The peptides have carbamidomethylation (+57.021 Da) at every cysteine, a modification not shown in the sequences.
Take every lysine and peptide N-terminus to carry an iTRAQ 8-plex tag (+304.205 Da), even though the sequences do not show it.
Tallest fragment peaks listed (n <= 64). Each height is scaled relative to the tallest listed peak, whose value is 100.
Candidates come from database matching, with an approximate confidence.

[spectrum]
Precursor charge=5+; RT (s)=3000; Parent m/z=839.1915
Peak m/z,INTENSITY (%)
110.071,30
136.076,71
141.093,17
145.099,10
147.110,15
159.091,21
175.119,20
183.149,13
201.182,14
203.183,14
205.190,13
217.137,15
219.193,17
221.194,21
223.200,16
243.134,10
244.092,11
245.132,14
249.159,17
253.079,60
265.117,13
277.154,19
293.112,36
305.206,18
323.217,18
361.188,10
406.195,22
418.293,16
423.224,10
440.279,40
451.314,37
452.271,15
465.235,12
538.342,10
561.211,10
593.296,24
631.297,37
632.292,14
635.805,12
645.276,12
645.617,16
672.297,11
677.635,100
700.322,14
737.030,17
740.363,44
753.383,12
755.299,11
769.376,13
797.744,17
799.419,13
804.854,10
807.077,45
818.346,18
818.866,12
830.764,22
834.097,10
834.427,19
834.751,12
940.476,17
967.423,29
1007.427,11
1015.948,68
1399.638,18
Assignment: CGAFVTTDGGELMLYELPPVEVHSCDQNHPCQAR 90%
Mods: only the fixed ones
Explained intensity: 42%
Protein match: Uncharacterized protein (C7M84_005657, A0A423TH11)
Position in protein: 24-57
Taxon: Penaeus vannamei
Measured neutral mass: 4190.921 Da
Stretches of unproven order: G2-A3, V5-T6, T7-E11, L12-L17, P19-E21, H23-H29, P30-A33
Labelled peaks:
175.12  y(1) +R
631.30  y(5)
755.30  y(12)^2+
804.85  y(13)^2+ +V
967.42  y(16)^2+ +PVE
645.28  y(16)^3+
1015.95  y(17)^2+ +P
677.64  y(17)^3+
465.24  b(1) +C
593.30  b(3) +GA
740.36  b(4) +F
940.48  b(6) +VT
1399.64  b(11)
1007.43  y(17)-NH3^2+
244.09  GGE internal
406.20  LYE internal
423.22  PPVE internal
110.07  imm(H)
136.08  imm(Y)
645.62  y(16)^3+ isotope

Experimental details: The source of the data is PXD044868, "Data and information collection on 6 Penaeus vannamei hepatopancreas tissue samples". The sample analysed here came from Penaeus vannamei. Sample conditions: material: hepatopancreas; treatment: white spot syndrome virus infection; time: 12 h post infection. Proteins were proteolysed with trypsin. These spectra were measured on Q Exactive HF.